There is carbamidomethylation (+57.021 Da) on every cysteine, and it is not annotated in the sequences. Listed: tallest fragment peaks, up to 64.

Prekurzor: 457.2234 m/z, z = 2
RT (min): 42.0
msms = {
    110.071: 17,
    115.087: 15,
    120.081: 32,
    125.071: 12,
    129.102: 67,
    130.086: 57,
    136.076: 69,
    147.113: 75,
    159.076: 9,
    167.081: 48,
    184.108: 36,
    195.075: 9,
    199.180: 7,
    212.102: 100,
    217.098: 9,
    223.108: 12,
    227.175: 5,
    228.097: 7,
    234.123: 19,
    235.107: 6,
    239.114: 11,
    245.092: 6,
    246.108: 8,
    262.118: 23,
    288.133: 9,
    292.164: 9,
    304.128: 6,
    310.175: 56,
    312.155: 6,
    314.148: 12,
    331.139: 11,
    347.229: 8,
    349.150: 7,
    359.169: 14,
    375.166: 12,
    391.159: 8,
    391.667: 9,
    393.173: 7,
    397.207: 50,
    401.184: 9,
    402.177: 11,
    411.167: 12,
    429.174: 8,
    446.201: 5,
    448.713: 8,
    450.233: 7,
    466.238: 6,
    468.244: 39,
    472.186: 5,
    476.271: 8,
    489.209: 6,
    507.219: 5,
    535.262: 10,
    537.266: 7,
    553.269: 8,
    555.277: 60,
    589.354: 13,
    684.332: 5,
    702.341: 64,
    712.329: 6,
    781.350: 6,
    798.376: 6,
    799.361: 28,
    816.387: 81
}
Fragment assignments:
* 147.113 = y1
* 310.175 = y2
* 397.207 = y3
* 468.244 = y4
* 555.277 = y5
* 359.169 = b3
* 446.201 = b4
* 129.102 = y1-H2O
* 130.086 = y1-NH3
* 292.164 = y2-H2O
* 450.233 = y4-H2O
* 537.266 = y5-H2O
* 429.174 = b4-NH3
* 375.166 = b7-H2O^2+
* 448.713 = precursor-NH3^2+
* 228.097 = internal SSA-H2O
* 246.108 = internal SSA
* 136.076 = imm(Y)
Likeliest peptide: DRSSASYK
Reliability: near certain, 98%
Modifications: none
Elemental formula: C37H60N12O15
Precursor error: +2.3 ppm
Explained intensity: 43%
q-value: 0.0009
Protein's organism: Verticillium dahliae

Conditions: Digestion enzyme: trypsin. Recorded with HCD fragmentation (instrument: Q Exactive).